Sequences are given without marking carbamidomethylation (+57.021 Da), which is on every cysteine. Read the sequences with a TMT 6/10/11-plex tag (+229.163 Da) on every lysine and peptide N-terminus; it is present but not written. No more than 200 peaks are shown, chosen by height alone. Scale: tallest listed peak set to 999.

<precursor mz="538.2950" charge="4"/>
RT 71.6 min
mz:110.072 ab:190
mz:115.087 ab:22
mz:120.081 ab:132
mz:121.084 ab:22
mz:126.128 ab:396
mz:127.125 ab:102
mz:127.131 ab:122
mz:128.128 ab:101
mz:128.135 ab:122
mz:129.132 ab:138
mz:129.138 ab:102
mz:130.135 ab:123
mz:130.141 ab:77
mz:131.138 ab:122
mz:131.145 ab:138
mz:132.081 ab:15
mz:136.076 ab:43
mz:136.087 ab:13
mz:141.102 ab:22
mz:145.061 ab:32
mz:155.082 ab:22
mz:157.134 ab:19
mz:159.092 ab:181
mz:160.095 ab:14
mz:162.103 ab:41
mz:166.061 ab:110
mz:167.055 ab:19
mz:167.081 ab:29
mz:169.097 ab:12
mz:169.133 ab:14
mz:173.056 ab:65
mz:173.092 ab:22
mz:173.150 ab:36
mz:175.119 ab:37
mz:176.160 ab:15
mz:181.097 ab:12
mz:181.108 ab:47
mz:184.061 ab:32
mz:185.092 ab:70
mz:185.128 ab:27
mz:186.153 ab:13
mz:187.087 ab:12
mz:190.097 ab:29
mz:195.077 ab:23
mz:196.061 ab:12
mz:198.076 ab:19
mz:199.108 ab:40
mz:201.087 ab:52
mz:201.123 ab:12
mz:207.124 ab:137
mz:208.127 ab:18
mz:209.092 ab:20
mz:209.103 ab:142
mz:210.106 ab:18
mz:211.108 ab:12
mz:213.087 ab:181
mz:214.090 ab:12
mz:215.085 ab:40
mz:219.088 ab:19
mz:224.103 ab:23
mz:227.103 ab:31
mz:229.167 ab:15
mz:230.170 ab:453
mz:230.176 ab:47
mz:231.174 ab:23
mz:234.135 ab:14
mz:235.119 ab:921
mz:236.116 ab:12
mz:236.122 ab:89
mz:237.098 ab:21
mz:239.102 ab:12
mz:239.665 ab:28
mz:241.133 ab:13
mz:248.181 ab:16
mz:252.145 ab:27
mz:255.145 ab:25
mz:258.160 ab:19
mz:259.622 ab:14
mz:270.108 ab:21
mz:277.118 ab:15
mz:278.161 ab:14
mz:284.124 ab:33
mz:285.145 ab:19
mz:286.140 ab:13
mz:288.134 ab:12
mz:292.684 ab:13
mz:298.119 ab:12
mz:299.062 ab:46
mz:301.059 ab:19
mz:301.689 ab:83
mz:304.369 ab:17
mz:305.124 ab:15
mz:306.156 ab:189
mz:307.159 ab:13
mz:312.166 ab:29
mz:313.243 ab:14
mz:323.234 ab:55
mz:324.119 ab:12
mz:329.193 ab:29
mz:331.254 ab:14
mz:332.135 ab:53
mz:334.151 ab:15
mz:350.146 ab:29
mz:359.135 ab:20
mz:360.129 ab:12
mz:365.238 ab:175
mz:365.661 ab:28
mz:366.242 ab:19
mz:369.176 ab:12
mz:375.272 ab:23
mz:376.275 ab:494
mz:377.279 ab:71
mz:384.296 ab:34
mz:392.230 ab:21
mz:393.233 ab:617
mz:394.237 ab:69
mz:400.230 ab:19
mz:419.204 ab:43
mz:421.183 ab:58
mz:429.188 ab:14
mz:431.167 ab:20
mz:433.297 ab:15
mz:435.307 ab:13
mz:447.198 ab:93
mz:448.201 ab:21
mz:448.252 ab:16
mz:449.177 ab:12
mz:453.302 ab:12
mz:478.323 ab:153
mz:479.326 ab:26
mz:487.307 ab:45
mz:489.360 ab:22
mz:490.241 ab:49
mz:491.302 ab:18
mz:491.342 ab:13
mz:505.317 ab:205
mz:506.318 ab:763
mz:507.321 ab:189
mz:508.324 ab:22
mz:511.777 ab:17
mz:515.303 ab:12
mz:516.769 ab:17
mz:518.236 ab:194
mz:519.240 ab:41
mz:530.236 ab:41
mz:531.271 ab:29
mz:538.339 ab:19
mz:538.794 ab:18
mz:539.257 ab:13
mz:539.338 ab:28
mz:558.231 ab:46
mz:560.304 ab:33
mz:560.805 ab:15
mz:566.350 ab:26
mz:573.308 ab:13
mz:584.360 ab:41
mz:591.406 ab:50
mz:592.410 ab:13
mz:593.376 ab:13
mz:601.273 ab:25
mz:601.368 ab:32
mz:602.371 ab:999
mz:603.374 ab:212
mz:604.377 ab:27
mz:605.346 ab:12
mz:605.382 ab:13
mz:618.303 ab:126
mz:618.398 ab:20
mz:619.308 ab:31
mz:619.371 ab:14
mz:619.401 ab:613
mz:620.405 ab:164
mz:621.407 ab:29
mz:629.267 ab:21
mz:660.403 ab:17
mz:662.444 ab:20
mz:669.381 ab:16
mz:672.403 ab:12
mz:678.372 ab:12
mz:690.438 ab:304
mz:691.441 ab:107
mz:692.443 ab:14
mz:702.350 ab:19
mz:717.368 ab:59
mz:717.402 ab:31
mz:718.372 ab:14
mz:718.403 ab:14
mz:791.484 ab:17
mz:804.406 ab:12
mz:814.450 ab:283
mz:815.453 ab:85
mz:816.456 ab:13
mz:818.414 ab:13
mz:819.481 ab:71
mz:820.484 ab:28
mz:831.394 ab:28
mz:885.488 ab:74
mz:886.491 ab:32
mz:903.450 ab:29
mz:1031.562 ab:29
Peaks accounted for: y1 +K 376.275, y2 +E 505.317, y3 +P 602.371, y3^2+ 301.689, y4 +D 717.402, y5 +P 814.450, y6 +A 885.488, y7^2+ +H 511.777, y8^2+ +P 560.304, b1 +Y 393.233, b2 +I 506.318, b3 +L 619.401, b4 +A 690.438, b5 +E 819.481, b7 +PD 1031.562, y2-18 487.307, y3-18 584.360, y3-18^2+ 292.684, a1 365.238, a2 478.323, a3 591.406, a4 662.444, a5 791.484, internal AP-28 141.102, internal LA-28 157.134, internal AP 169.097, internal AE-28 173.092, internal HA-28 181.108, internal PD-28 185.092, internal LA 185.128, internal EP-28 199.108, internal AE 201.087, internal PH-28 207.124, internal EP-18 209.092, internal HA 209.103, internal PD 213.087, internal EP 227.103, internal PH 235.119, internal APD 284.124, internal PHA 306.156, internal DPH 350.146, internal DPHA 421.183, internal PDPH 447.198, internal PDPHA 518.236, H immonium 110.072, Y immonium 136.076, cleaved tag 230.170, reporter 126.128, reporter 127.125, reporter 127.131, reporter 128.128, reporter 128.135, reporter 129.132, reporter 129.138, reporter 130.135, reporter 130.141, reporter 131.138, reporter 131.145, internal PH-28 13C 208.127, internal HA 13C 210.106, internal PD 13C 214.090, cleaved tag 13C 231.174, internal PH 13C 236.122, internal PHA 13C 307.159, a1 13C 366.242, y1 13C 377.279, b1 13C 394.237, internal PDPH 13C 448.201, a2 13C 479.326, b2 13C 507.321, b2 13C2 508.324, internal PDPHA 13C 519.240, y8^2+ 13C 560.805, a3 13C 592.410, y3 13C 603.374, y3 13C2 604.377, y3 13C3 605.382, b3 13C 620.405, b3 13C2 621.407, b4 13C 691.441, b4 13C2 692.443, y4 13C 718.403, y5 13C 815.453, y5 13C2 816.456, b5 13C 820.484, y6 13C 886.491
Peptide matches:
  YILAEPDPHAPDPEK 99%
Formula: C93[13C]8H154N20[15N]2O29
Theoretical neutral mass: 2149.1461 Da
Precursor mass error: +2.2 ppm
Intensity explained: 79%
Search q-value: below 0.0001
Protein: Set1/Ash2 histone methyltransferase complex subunit ASH2 (ASH2L, Q9UBL3)
Residues: 343-357
Observed mass: 2149.151 Da
Order not fixed by the main ion series: P6-D7

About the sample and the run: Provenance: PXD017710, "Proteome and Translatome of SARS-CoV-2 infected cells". The sample originates from Homo sapiens. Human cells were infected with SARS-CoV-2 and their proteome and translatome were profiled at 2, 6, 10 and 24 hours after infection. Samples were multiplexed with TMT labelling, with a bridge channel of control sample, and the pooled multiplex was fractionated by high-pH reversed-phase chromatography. The sample: run type: fraction series; material: cells; fraction: 2. The proteins had been digested by trypsin. How were the spectra acquired? On Q Exactive HF, using HCD.